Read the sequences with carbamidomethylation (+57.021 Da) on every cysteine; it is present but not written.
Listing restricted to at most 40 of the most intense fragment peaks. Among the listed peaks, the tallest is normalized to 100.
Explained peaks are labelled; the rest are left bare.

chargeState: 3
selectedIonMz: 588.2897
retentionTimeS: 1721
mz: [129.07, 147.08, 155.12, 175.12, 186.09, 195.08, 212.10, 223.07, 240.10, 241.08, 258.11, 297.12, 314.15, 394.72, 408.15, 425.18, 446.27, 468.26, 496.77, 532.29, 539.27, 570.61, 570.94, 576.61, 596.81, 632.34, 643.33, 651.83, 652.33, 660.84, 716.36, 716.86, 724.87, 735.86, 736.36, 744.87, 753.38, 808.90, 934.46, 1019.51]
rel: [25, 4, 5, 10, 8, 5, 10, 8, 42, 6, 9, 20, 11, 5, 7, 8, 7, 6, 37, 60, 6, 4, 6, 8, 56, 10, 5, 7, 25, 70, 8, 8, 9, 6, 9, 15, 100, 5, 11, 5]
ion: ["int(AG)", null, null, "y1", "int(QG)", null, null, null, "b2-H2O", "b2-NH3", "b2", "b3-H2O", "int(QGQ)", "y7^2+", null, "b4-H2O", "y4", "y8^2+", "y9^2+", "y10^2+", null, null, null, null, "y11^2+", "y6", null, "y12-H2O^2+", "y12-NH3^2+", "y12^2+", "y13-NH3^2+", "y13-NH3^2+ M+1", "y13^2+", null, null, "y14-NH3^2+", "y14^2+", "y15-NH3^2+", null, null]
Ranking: {"EQGQQEAGFRGEGTLR": "99%"}
PTMs: none
Molecular formula: C72H115N25O27
Calculated mass: 1761.8394 Da
Mass error: +4.4 ppm
Bonds covered: 11 of 15
Order taken from the database: E1-Q2, G11-E12, G13-L15

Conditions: The sample was prepared from Homo sapiens. Acquired with HCD fragmentation.